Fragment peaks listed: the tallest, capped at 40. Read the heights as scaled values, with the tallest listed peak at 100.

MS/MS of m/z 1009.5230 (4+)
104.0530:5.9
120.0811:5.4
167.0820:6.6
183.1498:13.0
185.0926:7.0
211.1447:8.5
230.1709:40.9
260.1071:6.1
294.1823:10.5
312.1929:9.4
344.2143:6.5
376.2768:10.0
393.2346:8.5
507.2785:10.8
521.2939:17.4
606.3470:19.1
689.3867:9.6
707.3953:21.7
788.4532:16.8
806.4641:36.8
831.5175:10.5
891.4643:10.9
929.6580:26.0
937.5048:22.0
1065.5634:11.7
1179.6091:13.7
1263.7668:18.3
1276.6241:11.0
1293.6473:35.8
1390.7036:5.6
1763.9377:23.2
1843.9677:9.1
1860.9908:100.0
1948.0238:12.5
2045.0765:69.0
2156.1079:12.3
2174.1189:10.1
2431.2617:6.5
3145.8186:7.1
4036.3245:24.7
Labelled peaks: 104.0530 is immonium M; 167.0820 is int. PS-H2O; 183.1498 is int. PL-CO; 185.0926 is int. PS; 211.1447 is int. PL; 230.1709 is whole tag; 260.1071 is int. MQ; 294.1823 is int. PLT-H2O; 312.1929 is int. PLT; 344.2143 is b1; 376.2768 is y1; 507.2785 is b2; 606.3470 is b3; 689.3867 is b4-H2O; 707.3953 is b4; 788.4532 is b5-H2O; 806.4641 is b5; 831.5175 is y6; 937.5048 is b6; 1065.5634 is b7; 1179.6091 is b8; 1263.7668 is y9; 1276.6241 is b9-NH3; 1293.6473 is b9; 1390.7036 is b10; 1763.9377 is y13; 1843.9677 is b15-H2O; 1860.9908 is y14; 1948.0238 is y15; 2045.0765 is y16; 2156.1079 is y17-H2O; 2174.1189 is y17; 2431.2617 is y20
Top hit: (tmt)-NYVTVMQNNPLTSGLEPSPPQC(cam)DYIRPSLTGK(tmt)
Confidence in the match: 99%
Calculated monoisotopic mass: 4034.0647 Da | Bond coverage: 19 of 31 | Organism: Homo sapiens

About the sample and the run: The analysed material came from Homo sapiens. Conditions of this sample: strain: iPSC line with NKX2-1 GFP and SFTPC tdTomato reporters; material: iPSC-derived alveolar epithelial type 2 cells; genotype: doxycycline-inducible KRAS G12D in AAVS1; extract: whole proteome; tmt mix: doxycycline vs vehicle. Peptides were produced with trypsin as the protease. Run on Q Exactive HF-X. Fragment m/z values are singly charged equivalents where a charge could be assigned, and as recorded otherwise.